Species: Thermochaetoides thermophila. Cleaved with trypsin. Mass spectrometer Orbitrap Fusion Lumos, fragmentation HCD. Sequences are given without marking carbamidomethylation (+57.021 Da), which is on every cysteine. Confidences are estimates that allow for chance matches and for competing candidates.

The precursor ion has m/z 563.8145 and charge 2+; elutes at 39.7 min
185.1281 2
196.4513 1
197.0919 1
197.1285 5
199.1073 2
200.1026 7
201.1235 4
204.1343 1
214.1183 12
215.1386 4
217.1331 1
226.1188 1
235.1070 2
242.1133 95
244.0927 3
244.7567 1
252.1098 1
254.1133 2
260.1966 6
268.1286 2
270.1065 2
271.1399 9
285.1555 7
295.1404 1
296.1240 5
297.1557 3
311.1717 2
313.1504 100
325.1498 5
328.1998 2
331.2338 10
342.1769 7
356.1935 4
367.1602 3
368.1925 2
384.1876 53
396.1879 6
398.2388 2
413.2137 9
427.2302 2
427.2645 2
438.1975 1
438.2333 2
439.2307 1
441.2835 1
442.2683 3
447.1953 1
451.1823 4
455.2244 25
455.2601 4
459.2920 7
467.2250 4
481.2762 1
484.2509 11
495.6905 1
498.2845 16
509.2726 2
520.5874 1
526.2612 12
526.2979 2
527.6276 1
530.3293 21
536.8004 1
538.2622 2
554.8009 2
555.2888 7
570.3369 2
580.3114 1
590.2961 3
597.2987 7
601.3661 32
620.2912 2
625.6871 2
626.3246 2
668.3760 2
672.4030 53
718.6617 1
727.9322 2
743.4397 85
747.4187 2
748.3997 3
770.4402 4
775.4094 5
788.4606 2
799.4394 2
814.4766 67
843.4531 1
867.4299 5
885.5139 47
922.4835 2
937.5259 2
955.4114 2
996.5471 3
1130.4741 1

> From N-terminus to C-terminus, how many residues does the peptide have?
12 residues long.

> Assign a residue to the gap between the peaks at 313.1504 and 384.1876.
The gap amounts to 71.0372; the matching residue is alanine (A) at residue mass 71.0371.

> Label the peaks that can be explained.
b3: 313.15
b2: 242.11
y8: 743.44
y9: 814.48
y7: 672.40
b4: 384.19
y10: 885.51
y6: 601.37
b5: 455.22
y5: 530.33
b6: 526.26
a2: 214.12
y3: 331.23
int. QAA: 271.14
a3: 285.16
int. QAAA: 342.18
int. QA: 200.10
b7: 597.30
y4: 459.29
y2: 260.20
b3-NH3: 296.12
b10: 867.43
a4: 356.19
y4-NH3: 442.27
b4-NH3: 367.16
y11-NH3: 996.55
int. AI: 185.13
a5: 427.23
y4-H2O: 441.28
b5-NH3: 438.20
b3-H2O: 295.14

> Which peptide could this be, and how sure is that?
#1 (ac)-AQAAAAAAQAIK: 0.99

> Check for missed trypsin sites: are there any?
Zero missed sites.